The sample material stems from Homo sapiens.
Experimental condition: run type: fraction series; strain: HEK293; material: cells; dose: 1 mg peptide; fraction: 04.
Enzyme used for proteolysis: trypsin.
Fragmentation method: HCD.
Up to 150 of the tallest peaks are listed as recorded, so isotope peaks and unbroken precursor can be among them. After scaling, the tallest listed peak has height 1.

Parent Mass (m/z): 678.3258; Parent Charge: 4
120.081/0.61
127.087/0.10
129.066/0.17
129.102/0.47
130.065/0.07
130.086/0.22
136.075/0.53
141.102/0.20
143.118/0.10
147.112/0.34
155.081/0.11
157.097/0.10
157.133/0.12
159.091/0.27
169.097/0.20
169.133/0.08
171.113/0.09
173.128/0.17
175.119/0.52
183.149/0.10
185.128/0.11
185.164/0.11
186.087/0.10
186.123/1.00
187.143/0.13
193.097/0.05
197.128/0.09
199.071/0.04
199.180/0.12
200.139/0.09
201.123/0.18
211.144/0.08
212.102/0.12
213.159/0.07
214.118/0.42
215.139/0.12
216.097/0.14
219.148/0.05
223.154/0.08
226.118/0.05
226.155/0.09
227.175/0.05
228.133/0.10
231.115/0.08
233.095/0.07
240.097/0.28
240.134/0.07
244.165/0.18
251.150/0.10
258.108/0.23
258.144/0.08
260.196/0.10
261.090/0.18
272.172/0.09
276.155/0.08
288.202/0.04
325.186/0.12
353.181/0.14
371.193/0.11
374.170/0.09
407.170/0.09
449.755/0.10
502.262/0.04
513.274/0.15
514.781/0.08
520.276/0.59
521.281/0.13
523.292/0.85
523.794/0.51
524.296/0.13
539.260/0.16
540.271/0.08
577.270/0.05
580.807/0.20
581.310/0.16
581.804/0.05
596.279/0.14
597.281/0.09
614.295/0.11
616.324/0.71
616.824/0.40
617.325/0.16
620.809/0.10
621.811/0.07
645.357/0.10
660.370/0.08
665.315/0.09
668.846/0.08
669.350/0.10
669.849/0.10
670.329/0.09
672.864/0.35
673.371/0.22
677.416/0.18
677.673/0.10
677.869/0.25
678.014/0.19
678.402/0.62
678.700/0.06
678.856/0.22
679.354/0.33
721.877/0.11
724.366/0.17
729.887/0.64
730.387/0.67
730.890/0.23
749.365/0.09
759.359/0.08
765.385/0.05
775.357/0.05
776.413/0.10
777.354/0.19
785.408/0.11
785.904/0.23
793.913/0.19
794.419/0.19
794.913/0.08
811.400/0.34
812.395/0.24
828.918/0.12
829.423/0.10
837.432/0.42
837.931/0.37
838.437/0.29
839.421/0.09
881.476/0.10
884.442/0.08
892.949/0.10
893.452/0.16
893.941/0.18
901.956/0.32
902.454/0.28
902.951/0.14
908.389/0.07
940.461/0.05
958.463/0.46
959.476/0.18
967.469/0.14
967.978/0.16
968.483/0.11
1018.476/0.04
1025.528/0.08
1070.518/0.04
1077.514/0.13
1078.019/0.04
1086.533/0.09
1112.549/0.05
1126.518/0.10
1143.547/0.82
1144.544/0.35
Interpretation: EQIWGYMESQNLADFPRPVHHR (99%)
Modified residues: none; Molecular formula: C121H176N36O34S; Calculated monoisotopic mass: 2709.2870 Da; Mass error: -4.8 ppm; Explained intensity: 51%; Bond coverage: 16 of 21; Protein: Methenyltetrahydrofolate synthase domain-containing protein (MTHFSD, Q2M296); Location: 15-36; Observed mass: 2709.274 Da; Residues whose order the peaks leave open: E1-Q2, P16-R17, P18-H21
Peak assignments: 120.081 imm. F, 136.075 imm. Y, 157.133 internal-LA-CO, 159.091 imm. W, 169.133 internal-PV-CO, 175.119 y1, 185.128 internal-LA, 197.128 internal-PV, 200.139 internal-NL-CO, 216.097 internal-SQ, 228.133 internal-NL, 233.095 internal-ME-CO, 240.097 b2-H2O, 258.108 b2, 261.090 internal-ME, 353.181 b3-H2O, 371.193 b3, 407.170 internal-WGY, 449.755 y7 2+, 514.781 y8-NH3 2+, 523.292 y8 2+, 523.794 y8 2+ M+1, 524.296 y8 2+ M+2, 539.260 b4-H2O, 580.807 y9 2+, 581.310 y9 2+ M+1, 596.279 b5-H2O, 597.281 b5-H2O M+1, 614.295 b5, 616.324 y10 2+, 616.824 y10 2+ M+1, 617.325 y10 2+ M+2, 645.357 y5, 672.864 y11 2+, 673.371 y11 2+ M+1, 729.887 y12 2+, 730.387 y12 2+ M+1, 730.890 y12 2+ M+2, 749.365 a6, 777.354 b6, 785.408 y13-NH3 2+, 793.913 y13 2+, 794.419 y13 2+ M+1, 828.918 y14-NH3 2+, 829.423 y14-NH3 2+ M+1, 837.432 y14 2+, 837.931 y14 2+ M+1, 838.437 y14 2+ M+2, 881.476 y7-NH3, 892.949 y15-H2O 2+, 893.452 y15-H2O 2+ M+1, 901.956 y15 2+, 902.454 y15 2+ M+1, 902.951 y15 2+ M+2, 908.389 b7, 958.463 y16-H2O 2+, 967.469 y16 2+, 967.978 y16 2+ M+1, 968.483 y16 2+ M+2, 1077.514 y18 2+, 1078.019 y18 2+ M+1